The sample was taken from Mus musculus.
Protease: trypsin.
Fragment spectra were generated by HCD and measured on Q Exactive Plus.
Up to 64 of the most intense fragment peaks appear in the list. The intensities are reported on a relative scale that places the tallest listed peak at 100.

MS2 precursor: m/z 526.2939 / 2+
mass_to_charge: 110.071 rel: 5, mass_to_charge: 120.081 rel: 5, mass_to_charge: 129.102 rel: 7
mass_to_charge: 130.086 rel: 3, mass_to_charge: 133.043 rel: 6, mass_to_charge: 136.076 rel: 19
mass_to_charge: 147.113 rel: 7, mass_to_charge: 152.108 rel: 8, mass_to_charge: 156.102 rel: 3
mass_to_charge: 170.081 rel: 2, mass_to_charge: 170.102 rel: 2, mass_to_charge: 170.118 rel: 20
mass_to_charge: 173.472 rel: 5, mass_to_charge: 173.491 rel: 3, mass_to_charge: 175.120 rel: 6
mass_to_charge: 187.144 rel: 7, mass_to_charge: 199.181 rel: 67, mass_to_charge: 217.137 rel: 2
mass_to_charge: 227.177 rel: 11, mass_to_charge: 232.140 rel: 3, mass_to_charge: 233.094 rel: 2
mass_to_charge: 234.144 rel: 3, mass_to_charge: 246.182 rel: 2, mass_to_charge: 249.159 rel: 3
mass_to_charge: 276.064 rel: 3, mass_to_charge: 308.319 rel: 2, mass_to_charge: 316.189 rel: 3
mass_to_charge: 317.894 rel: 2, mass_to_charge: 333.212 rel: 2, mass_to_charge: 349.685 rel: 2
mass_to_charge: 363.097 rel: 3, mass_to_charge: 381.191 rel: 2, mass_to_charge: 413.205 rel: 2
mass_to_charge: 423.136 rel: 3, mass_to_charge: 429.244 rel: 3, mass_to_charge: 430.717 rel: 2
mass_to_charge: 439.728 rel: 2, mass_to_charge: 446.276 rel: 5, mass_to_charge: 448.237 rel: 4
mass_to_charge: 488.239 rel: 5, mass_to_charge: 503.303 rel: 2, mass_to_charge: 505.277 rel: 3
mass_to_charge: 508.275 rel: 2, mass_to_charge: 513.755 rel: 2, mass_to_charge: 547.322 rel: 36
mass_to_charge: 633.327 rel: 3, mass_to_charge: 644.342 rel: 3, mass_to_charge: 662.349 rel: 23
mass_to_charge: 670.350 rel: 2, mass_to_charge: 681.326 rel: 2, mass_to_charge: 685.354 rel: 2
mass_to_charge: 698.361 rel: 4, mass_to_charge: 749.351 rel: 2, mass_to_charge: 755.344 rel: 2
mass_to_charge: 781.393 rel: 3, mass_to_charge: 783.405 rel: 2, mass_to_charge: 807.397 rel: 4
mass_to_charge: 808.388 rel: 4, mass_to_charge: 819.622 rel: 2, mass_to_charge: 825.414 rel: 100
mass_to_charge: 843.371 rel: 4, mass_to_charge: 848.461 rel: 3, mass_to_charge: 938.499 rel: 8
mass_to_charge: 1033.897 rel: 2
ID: LIYDTK(+86.04)GR - 0.90
Modifications: hydroxyisobutyrylation on K6
Molecular formula: C47H78N12O15
Error: +2.2 ppm
From protein: Small ribosomal subunit protein eS4 (Rps4x, P62702)
Labelled peaks:
y1: 175.12
y2: 232.14
y3: 446.28
y4: 547.32
y5: 662.35
y6: 825.41
y7: 938.50
b2: 227.18
y3-NH3: 429.24
y5-H2O: 644.34
y6-H2O: 807.40
y6-NH3: 808.39
a2: 199.18
int. TK(+86.04): 316.19
int. DTK(+86.04)G: 488.24
immonium Y: 136.08